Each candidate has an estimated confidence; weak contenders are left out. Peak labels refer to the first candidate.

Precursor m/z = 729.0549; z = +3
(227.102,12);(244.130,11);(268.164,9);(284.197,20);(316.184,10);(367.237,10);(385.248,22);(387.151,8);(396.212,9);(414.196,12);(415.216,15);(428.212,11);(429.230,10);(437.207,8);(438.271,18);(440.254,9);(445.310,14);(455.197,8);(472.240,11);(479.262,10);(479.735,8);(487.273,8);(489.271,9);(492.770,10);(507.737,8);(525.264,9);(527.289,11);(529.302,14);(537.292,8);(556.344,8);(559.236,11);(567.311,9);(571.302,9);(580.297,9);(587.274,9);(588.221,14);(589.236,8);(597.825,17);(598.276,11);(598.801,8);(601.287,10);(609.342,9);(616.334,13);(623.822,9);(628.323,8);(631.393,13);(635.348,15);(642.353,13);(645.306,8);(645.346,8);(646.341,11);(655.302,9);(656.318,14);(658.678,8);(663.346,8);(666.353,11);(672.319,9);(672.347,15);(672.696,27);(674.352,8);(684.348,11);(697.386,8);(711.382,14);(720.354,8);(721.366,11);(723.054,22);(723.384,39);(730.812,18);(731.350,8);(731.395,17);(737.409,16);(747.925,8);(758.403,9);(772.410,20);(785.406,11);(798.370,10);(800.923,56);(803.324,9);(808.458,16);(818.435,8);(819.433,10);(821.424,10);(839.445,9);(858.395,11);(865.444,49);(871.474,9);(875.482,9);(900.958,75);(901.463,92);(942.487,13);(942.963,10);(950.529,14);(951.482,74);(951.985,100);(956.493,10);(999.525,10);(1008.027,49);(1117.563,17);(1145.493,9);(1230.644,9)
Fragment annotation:
mz,ion
445.310,y4
631.393,y5
1117.563,y9
1230.644,y10
772.410,y13++
800.923,y14++
865.444,y15++
900.958,y16++
951.482,y17++
1008.027,y18++
284.197,b3
385.248,b4
642.353,b7
429.230,y7-NH3++
942.487,y17-H2O++
942.963,y17-NH3++
999.525,y18-NH3++
367.237,b4-H2O
438.271,b5-H2O
567.311,b6-H2O
723.054,parent-H2O+++
723.384,parent-NH3+++
387.151,internal-EGAE
415.216,internal-LTAE
901.463,y16++ M+1
951.985,y17++ M+1
Possible peptides:
1. GILTAEGAEIINEENWGLKK | 0.99
PTMs: none
Theoretical neutral mass: 2184.1426 Da
Intensity explained: 50%
Backbone bonds with an ion: 10 of 19
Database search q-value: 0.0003
Species: Phocaeicola dorei
Order taken from the database: G1-I2, A8-I10, N12-N15, G17-K20

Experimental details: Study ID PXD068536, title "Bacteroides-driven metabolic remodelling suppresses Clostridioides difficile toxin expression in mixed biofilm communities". Sample from Phocaeicola dorei CL02T00C15. The sample: strain: CL02T00C15; medium: SAB+ broth. Enzymatic digestion was performed using trypsin. The instrument was timsTOF Pro.